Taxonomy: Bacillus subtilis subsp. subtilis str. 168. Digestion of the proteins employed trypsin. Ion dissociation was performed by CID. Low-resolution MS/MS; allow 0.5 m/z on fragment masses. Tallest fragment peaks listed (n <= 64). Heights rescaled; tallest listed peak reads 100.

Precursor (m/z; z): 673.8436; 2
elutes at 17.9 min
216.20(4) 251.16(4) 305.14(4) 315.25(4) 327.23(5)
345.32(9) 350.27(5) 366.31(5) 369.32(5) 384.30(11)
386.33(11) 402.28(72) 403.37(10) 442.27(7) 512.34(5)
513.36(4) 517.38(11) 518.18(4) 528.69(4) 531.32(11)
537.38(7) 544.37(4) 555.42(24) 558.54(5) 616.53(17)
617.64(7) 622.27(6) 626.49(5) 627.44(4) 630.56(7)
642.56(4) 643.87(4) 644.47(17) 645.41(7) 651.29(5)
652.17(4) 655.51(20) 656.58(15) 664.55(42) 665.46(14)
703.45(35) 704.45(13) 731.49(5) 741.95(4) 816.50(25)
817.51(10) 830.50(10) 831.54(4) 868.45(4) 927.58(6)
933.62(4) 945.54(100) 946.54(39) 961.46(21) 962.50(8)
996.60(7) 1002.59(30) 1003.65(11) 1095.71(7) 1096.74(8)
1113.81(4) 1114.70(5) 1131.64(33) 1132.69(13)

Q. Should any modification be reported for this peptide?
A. No, there is none to report.

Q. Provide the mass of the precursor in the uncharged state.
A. Using (m/z − 1.00728) × 2, the mass is 1345.673 Da.

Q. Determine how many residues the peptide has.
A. Its length is 13 residues.

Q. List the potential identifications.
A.
#1 SKEGEISVDPTGK | 0.99

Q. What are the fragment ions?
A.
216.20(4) [b2] 251.16(4) [?] 305.14(4) [y3] 315.25(4) [?] 327.23(5) [b3-18]
345.32(9) [b3] 350.27(5) [?] 366.31(5) [?] 369.32(5) [?] 384.30(11) [b4-18 or y4-18]
386.33(11) [?] 402.28(72) [y4 or b4] 403.37(10) [?] 442.27(7) [?] 512.34(5) [?]
513.36(4) [?] 517.38(11) [y5] 518.18(4) [?] 528.69(4) [?] 531.32(11) [b5]
537.38(7) [?] 544.37(4) [?] 555.42(24) [?] 558.54(5) [?] 616.53(17) [y6]
617.64(7) [y6 iso1] 622.27(6) [?] 626.49(5) [b6-18] 627.44(4) [?] 630.56(7) [y12(2+)]
642.56(4) [?] 643.87(4) [?] 644.47(17) [b6] 645.41(7) [b6 iso1] 651.29(5) [?]
652.17(4) [?] 655.51(20) [?] 656.58(15) [?] 664.55(42) [p-18(2+)] 665.46(14) [?]
703.45(35) [y7] 704.45(13) [y7 iso1] 731.49(5) [b7] 741.95(4) [?] 816.50(25) [y8]
817.51(10) [y8 iso1] 830.50(10) [b8] 831.54(4) [b8 iso1] 868.45(4) [?] 927.58(6) [?]
933.62(4) [?] 945.54(100) [y9] 946.54(39) [y9 iso1] 961.46(21) [?] 962.50(8) [?]
996.60(7) [?] 1002.59(30) [y10] 1003.65(11) [y10 iso1] 1095.71(7) [?] 1096.74(8) [?]
1113.81(4) [?] 1114.70(5) [?] 1131.64(33) [y11] 1132.69(13) [y11 iso1]

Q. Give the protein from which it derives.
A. Uncharacterized protein YlxR (ylxR, P32728), residues 30 to 42.

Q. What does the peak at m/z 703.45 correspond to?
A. At m/z 703.45 the ion is y7, which denotes the last 7 residues (SVDPTGK), charge 1+.

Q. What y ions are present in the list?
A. y3, y5, y6, y7, y8, y9, y10, y11 and y12.

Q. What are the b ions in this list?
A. b2, b3, b5, b6, b7 and b8.